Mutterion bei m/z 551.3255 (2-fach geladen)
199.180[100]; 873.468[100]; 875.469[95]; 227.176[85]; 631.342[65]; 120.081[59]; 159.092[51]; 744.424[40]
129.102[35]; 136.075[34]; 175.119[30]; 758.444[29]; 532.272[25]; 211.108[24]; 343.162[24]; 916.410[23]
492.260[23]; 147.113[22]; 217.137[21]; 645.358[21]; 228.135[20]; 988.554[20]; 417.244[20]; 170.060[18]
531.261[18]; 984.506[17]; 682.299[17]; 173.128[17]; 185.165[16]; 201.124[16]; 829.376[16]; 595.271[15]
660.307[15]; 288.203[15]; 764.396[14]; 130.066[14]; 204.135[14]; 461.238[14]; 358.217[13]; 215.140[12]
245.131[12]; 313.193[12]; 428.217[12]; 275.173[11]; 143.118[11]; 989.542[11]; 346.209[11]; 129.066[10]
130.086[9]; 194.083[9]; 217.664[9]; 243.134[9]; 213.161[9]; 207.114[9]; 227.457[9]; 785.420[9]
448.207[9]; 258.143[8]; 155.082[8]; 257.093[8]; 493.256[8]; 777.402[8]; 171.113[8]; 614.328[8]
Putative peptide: ILMLGLDAAGK, 99%
Calculated monoisotopic mass: 1100.6264 Da
Mass error: +9.1 ppm
Share of listed intensity explained: 37%
Observed mass: 1100.636 Da
Order taken from the database: G5-L6
Fragment annotation:
y1-H2O	129.102
y1-NH3	130.086
y1	147.113
a2	199.180
y2	204.135
b2	227.176
y3-NH3	258.143
y3	275.173
y4	346.209
b3	358.217
y5	461.238
y7	631.342
y8	744.424
y9	875.469
y10	988.554

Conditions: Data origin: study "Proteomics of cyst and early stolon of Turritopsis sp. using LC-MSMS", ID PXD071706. Enzyme used for proteolysis: trypsin. Run on LTQ Orbitrap, fragmented with HCD.